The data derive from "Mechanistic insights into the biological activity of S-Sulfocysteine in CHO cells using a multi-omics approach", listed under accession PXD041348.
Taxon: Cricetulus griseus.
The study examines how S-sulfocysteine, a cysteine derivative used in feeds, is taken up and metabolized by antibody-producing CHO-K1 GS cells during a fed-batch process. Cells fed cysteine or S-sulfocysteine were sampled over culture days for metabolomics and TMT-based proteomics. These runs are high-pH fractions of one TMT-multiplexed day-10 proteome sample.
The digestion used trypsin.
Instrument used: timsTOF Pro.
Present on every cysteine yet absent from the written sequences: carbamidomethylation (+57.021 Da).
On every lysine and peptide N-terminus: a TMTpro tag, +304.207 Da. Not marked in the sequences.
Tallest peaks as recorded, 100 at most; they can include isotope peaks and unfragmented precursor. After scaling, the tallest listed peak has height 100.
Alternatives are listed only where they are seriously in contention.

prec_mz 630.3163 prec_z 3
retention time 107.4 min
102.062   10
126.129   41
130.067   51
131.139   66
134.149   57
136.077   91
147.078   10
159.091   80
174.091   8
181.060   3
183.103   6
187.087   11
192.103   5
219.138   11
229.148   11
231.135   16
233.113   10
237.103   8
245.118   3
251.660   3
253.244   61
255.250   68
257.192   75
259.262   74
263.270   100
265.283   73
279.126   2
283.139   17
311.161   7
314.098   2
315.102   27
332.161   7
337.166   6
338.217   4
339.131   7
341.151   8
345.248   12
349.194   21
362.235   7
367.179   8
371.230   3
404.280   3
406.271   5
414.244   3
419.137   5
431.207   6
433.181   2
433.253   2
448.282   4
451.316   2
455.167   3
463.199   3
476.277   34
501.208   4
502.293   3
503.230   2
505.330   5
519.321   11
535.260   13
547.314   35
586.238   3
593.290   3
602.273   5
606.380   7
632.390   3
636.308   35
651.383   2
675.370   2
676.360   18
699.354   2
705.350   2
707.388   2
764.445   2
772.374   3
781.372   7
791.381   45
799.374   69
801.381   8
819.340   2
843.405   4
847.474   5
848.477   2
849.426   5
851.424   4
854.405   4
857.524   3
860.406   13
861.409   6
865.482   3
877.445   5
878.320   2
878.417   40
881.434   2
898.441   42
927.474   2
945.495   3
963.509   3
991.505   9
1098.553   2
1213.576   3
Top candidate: GNAEDSLVYTWSSR
How sure: firm
Formula: C76[13C]7H126N20[15N]2O28 | Share of listed intensity explained: 45% | Bonds covered: 10 of 13 | Neutral mass: 1887.927 Da
Annotation: immonium Y = 136.077, immonium W = 159.091, y6 = 799.374, reporter = 131.139, reporter = 134.149, b5 = 791.381, y7 = 898.441, reporter = 126.129, b6 = 878.417, b3 = 547.314, y5 = 636.308, b2 = 476.277, b4 = 676.360, b6-18 = 860.406, y4 = 535.260, a3 = 519.321, b7 = 991.505, b1 = 362.235, b6-18 isotope = 861.409, a2 = 448.282, a7 = 963.509, y10 = 1213.576, y9 = 1098.553